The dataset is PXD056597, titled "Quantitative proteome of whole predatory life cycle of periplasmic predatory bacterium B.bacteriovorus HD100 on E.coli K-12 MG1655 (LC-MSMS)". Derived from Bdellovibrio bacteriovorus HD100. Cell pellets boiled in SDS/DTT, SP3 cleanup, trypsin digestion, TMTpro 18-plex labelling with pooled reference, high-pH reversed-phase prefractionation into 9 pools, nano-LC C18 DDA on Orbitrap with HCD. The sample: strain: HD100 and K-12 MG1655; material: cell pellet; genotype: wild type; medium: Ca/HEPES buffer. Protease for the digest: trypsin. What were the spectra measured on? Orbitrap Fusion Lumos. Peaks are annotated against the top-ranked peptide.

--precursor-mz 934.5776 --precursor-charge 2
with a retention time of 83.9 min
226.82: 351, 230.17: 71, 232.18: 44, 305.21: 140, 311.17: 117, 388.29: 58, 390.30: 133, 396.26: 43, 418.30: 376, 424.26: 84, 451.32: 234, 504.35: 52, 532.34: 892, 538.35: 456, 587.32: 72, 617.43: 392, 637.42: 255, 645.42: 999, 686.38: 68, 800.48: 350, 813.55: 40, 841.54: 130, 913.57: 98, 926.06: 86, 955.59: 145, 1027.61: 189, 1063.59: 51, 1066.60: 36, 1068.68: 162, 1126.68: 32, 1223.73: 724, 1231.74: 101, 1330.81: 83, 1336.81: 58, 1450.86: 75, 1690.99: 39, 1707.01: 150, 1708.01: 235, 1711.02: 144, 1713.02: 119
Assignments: y1 451.32; y2 538.35; y3 637.42; y4 800.48; y5 913.57; y6 1027.61; y7 1126.68; y8 1223.73; y9 1336.81; y10 1450.86; b1 418.30; b2 532.34; b3 645.42; b5 841.54; b6 955.59; b7 1068.68; b8 1231.74; b9 1330.81; a1 390.30; a2 504.35; a3 617.43; a5 813.55; parent-NH3++ 926.06; internal PVN 311.17; internal NIPV 424.26; internal PVNIY 587.32; internal PVNIYV 686.38; cleaved tag 305.21
Candidate peptides:
  [TMTpro]-LNIPVNIYVSK[TMTpro] [very high, 99%]
Modified residues: a TMTpro tag on the N-terminus and a TMTpro tag on K11; Elemental formula: C75[13C]14H148N16[15N]4O22; Matched intensity: 83%; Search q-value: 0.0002; Protein match: Alkylphosphonate ABC transporter (B9G79_14220, A0A1Z3NAY7); Residues: 59-69; Precursor neutral mass: 1867.141 Da; Residues the ladder does not order: none